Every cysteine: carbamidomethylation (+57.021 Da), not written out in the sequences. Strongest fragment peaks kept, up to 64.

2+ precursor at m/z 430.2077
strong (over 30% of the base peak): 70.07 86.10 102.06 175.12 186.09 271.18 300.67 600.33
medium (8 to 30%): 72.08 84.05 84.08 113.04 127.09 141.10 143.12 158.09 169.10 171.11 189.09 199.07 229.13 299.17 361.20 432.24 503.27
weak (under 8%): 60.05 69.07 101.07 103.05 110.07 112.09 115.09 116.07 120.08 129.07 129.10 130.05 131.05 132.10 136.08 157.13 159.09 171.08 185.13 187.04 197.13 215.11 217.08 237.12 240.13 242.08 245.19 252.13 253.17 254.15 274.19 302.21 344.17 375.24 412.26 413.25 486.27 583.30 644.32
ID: [Carbamyl]-SEPAAWR (fairly high)
Modified residues: carbamylation on the N-terminus | Calculated monoisotopic mass: 858.3984 Da | Precursor error: +2.8 ppm | Explained intensity: 41% | Bond coverage: 6 of 6 | Residues whose order the peaks leave open: none
Ion assignments: imm S = 60.05 | imm P = 70.07 | imm E-H2O = 84.05 | imm E = 102.06 | a1 = 103.05 | imm R-NH3 = 112.09 | b1 = 131.05 | y1-NH3 = 158.09 | imm W = 159.09 | y1 = 175.12 | internal-PAA = 240.13 | b2-H2O = 242.08 | y5^2+ = 300.67 | y2-NH3 = 344.17 | y2 = 361.20 | y3 = 432.24 | y4 = 503.27 | y5-NH3 = 583.30 | y5 = 600.33

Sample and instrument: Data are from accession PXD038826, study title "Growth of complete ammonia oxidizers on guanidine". The sample was taken from Candidatus Nitrospira inopinata. Peptides were generated by digestion with trypsin. Peptides were fragmented with HCD and the spectra were recorded on Q Exactive HF.